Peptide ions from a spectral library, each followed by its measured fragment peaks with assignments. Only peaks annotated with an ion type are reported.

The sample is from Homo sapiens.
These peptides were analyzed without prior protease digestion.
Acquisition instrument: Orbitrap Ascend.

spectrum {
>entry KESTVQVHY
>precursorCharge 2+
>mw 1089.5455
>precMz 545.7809
110.071 <10.05> [Imm-H] 136.076 <17.88> [Imm-Y] 182.081 <3.50> [y1+] 240.134 <6.20> [b2-H2O+] 241.118 <2.01> [b2-NH3+]
301.129 <2.20> [y2-H2O+] 319.140 <18.81> [y2+] 418.209 <3.10> [y3+] 528.261 <5.76> [y4-H2O+] 536.777 <3.31> [prec-H2O++]
645.334 <3.07> [y5+] 673.353 <3.25> [b6+] 744.426 <1.94> [a7+] 746.384 <2.26> [y6+] 755.397 <3.57> [b7-NH3+]
772.420 <16.30> [b7+] 833.417 <20.10> [y7+] 892.454 <4.46> [b8-NH3+] 944.448 <6.48> [y8-H2O+] 962.458 <20.56> [y8+]
1090.553 <100.00> [prec+]
}
Probability correct: 99%

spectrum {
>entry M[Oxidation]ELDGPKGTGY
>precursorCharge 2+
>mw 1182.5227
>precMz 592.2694
136.076 <57.57> [Imm-Y] 182.082 <29.83> [y1+] 213.088 <20.60> [b2-CH4SO+] 239.103 <26.94> [y2+] 249.091 <27.61> [a2+]
259.075 <17.17> [b2-H2O+] 263.139 <15.57> [y5++] 277.086 <43.12> [b2+] 390.170 <34.30> [b3+] 679.342 <75.51> [y7+]
794.365 <100.00> [y8+] 907.453 <49.80> [y9+]
}
Probability correct: 99%

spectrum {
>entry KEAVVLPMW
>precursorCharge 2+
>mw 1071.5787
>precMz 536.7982
159.092 <22.98> [Imm-W] 205.097 <61.99> [y1+] 336.139 <17.39> [y2+] 433.192 <31.99> [y3+] 527.320 <34.84> [b5+]
640.404 <100.00> [b6+] 868.500 <63.48> [b8+]
}
Probability correct: 99%